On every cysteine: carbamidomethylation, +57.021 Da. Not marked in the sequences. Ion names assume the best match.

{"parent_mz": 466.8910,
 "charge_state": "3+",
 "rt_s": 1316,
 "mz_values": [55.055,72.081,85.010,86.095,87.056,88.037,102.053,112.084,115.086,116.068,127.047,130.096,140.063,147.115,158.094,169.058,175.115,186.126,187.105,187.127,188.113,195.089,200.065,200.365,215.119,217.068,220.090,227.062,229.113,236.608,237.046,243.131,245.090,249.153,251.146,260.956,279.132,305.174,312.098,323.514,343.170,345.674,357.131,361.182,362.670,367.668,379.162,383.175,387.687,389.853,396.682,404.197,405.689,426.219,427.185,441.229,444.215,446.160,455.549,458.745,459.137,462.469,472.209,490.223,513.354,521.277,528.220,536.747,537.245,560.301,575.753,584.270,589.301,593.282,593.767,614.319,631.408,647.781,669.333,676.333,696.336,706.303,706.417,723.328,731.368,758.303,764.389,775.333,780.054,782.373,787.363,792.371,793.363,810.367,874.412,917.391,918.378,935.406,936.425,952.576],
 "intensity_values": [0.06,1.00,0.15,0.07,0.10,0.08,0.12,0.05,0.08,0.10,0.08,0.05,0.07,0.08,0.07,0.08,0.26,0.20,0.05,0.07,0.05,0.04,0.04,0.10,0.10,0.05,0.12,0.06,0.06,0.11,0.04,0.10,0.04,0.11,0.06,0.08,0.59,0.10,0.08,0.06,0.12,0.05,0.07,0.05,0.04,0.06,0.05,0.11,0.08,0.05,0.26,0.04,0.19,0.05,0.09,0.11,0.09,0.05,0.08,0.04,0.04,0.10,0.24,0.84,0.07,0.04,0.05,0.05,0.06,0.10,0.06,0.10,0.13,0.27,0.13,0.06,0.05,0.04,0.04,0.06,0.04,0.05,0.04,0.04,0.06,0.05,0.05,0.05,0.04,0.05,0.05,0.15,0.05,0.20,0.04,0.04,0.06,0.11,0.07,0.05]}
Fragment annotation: 72.081 imm(V); 490.223 y4+; 593.282 y11++; 396.682 b8-H2O++; 472.209 y4-H2O+; 186.126 a2+; 810.367 b8+; 405.689 b8++; 792.371 b8-H2O+; 589.301 y5+; 343.170 y3-H2O+; 236.608 y4-H2O++; 935.406 y9+; 87.056 a1+; 584.270 y11-H2O++; 86.095 imm(L/I); 158.094 y1-NH3+; 918.378 y9-NH3+; 537.245 y10++ 13C; 676.333 y6+; 706.303 b7-NH3+; 793.363 b8-NH3+; 528.220 y10-NH3++; 782.373 a8+; 536.747 y10++; 361.182 y3+; 521.277 b5+; 723.328 b7+; 917.391 y9-H2O+; 195.089 int. HG
Top candidate: NVIHGSDSVES[Formyl]AR
Conf.: fairly high, 90%
PTMs: formylation on S11; Precursor mass error: -1.7 ppm; Cleavages seen: 8 of 12; From protein: Nucleoside diphosphate kinase (L484_001634, W9SL33); Location: 112-124; Precursor neutral mass: 1397.651 Da; Residues the ladder does not order: N1-V2, S6-D7, S11-R13

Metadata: Sample: Morus alba. The sample: material: suspension culture cells; extract: total protein, phenol extraction, tryptic digest. Digestion was done with trypsin. Instrument: 6550 iFunnel Q-TOF LC/MS (fragmentation by CID).